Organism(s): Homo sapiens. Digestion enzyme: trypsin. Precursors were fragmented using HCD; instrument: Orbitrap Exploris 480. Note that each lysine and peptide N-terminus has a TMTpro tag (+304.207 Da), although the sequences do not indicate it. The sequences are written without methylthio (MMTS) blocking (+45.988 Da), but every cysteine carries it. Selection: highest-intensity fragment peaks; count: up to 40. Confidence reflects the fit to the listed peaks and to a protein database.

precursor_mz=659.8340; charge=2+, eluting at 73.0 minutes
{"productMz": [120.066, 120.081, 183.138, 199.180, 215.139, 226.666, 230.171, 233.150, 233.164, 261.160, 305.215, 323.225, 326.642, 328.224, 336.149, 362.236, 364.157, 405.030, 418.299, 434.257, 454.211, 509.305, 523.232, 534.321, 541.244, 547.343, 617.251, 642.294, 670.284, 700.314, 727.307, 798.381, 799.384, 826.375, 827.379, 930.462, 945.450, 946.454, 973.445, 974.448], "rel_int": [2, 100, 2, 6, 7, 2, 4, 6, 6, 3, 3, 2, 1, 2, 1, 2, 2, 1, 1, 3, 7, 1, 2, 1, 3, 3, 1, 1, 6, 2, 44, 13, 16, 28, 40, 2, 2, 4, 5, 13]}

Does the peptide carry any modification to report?
No modifications to list.

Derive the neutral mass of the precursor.
By the relation M = (m/z − 1.00728) × 2, M is 1317.653 Da.

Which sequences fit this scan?
#1 CSEGVFLLT, probability 99%

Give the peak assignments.
120.066 [y1], 120.081 [immonium F], 215.139 [y2-H2O], 233.150 [y2], 233.164 [internal FL-CO], 261.160 [internal FL], 305.215 [tag ion], 328.224 [y3-H2O], 454.211 [b1], 523.232 [b2-H2O], 541.244 [b2], 642.294 [a3], 670.284 [b3], 727.307 [b4], 798.381 [a5], 826.375 [b5], 945.450 [a6], 973.445 [b6]

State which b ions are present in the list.
b1, b2, b3, b4, b5 and b6.

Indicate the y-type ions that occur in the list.
y1 and y2.

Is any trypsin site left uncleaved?
Zero missed sites.

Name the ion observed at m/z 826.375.
The peak at m/z 826.375 is the ion b5, which here means the first 5 residues (CSEGV), charge 1+.